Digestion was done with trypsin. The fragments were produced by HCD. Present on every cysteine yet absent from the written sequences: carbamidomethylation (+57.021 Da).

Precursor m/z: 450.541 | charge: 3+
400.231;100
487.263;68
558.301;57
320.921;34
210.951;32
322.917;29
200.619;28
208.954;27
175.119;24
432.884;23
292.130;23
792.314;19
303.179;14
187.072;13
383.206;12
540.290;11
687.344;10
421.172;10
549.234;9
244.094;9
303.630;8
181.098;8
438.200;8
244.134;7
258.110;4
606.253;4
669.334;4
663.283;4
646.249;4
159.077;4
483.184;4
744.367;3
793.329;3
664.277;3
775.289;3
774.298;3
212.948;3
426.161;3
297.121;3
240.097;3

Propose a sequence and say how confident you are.
* YQEQGGEASPQR (confidence 99%)

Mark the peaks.
int AS 159.077
y1 175.119
int GE 187.072
y3²⁺ 200.619
int QE-H2O 240.097
int GGE 244.094
y4²⁺ 244.134
int QE 258.110
b2 292.130
y2 303.179
y3-NH3 383.206
y3 400.231
b3 421.172
y4 487.263
y5-H2O 540.290
b4 549.234
y5 558.301
b5 606.253
b6-NH3 646.249
y6-H2O 669.334
y6 687.344
y7 744.367
b7-NH3 775.289
b7 792.314

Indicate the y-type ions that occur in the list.
y1, y2, y3, y4, y5, y6 and y7.